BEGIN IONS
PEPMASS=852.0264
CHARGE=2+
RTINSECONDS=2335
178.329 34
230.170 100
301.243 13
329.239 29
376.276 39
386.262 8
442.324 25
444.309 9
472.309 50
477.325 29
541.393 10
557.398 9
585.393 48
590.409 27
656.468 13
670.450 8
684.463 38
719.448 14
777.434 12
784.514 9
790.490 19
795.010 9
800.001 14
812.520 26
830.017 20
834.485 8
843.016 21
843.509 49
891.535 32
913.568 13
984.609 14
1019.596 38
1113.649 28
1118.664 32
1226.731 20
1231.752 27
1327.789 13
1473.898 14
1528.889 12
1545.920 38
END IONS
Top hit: NK(+229.16)LVQTAELTK(+229.16)
ID confidence: 0.99
Calculated monoisotopic mass: 1702.0395 Da | Precursor error: -0.7 ppm | Share of listed intensity explained: 74% | Backbone bonds with an ion: 10 of 10 | Taxon: Homo sapiens | Observed mass: 1702.038 Da | Order not shown by the fragments: none
Fragment annotation: 230.170 (whole tag); 376.276 (y1); 444.309 (a2); 472.309 (b2); 477.325 (y2); 557.398 (a3); 585.393 (b3); 590.409 (y3); 656.468 (a4); 684.463 (b4); 719.448 (y4); 790.490 (y5); 795.010 (y10^2+); 812.520 (b5); 843.016 (precursor-H2O^2+); 843.509 (precursor-NH3^2+); 891.535 (y6); 913.568 (b6); 984.609 (b7); 1019.596 (y7); 1113.649 (b8); 1118.664 (y8); 1226.731 (b9); 1231.752 (y9); 1327.789 (b10)

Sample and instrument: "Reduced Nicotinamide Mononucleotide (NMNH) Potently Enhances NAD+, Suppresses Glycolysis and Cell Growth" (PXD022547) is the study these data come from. The biological material was derived from Homo sapiens. Sample details: material: cultured cells. For digestion, trypsin was used. The instrument in this experiment was Orbitrap Fusion Lumos; ions were fragmented by HCD.